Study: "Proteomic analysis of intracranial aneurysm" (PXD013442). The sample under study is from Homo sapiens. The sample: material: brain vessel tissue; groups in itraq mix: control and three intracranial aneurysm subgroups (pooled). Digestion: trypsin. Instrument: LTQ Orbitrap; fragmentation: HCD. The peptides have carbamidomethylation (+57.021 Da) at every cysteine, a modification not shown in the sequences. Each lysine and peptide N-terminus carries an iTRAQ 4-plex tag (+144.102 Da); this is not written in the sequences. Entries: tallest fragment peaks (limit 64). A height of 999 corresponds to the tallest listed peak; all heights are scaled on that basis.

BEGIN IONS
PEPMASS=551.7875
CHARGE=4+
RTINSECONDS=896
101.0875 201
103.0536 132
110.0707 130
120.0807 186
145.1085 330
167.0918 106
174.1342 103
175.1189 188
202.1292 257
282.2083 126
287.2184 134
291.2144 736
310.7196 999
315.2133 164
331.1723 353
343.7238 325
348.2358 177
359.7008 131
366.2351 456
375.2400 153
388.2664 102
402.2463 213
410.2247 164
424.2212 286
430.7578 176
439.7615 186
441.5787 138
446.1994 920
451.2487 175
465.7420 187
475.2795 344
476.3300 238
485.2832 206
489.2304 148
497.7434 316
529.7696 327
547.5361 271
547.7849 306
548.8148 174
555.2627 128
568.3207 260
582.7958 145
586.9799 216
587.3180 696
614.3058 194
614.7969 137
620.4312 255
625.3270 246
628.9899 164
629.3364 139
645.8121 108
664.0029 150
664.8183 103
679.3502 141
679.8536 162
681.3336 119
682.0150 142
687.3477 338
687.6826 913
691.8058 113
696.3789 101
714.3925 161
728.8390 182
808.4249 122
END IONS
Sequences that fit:
1. ADDKETCFAEEGKK - 99%
Precursor error: -3.1 ppm
Explained intensity: 48%
Bond coverage: 11 of 13
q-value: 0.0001
Measured neutral mass: 2203.121 Da
Order not shown by the fragments: A1-D2, T6-C7
Fragment assignments:
* 291.2144 = y1
* 282.2083 = y2^2+
* 620.4312 = y3
* 310.7196 = y3^2+
* 375.2400 = y4^2+
* 439.7615 = y5^2+
* 475.2795 = y6^2+
* 548.8148 = y7^2+
* 679.3502 = y9^2+
* 586.9799 = y11^3+
* 625.3270 = y12^3+
* 331.1723 = b2
* 446.1994 = b3
* 359.7008 = b4^2+
* 424.2212 = b5^2+
* 366.2351 = y4-18^2+
* 430.7578 = y5-18^2+
* 465.7420 = b6-18^2+
* 547.5361 = precursor-17^4+
* 402.2463 = internal KE
* 120.0807 = imm F
* 145.1085 = intact tag
* 547.7849 = precursor-17^4+ iso1
* 679.8536 = y9^2+ iso1